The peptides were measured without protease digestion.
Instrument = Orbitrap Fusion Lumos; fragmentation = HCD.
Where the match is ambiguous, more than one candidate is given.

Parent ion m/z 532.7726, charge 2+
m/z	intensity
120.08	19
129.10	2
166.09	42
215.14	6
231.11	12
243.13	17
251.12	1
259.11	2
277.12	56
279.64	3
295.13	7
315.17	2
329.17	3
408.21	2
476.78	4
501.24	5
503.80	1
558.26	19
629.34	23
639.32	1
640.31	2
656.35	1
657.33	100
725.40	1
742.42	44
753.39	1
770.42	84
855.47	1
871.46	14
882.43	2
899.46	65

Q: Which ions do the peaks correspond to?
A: [(120.08, "imm(F)"), (166.09, "y1+"), (215.14, "int(IE-CO)"), (243.13, "int(IE)"), (251.12, "b4++"), (277.12, "y2-H2O+"), (279.64, "b5++"), (295.13, "y2+"), (329.17, "b6++"), (408.21, "y3+"), (501.24, "b4+"), (558.26, "b5+"), (629.34, "a6+"), (639.32, "b6-H2O+"), (640.31, "b6-NH3+"), (657.33, "b6+"), (742.42, "a7+"), (753.39, "b7-NH3+"), (770.42, "b7+"), (871.46, "a8+"), (882.43, "b8-NH3+"), (899.46, "b8+")]

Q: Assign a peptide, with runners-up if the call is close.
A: RTNEGVIEF
Match confidence: 99%
Other possibilities: none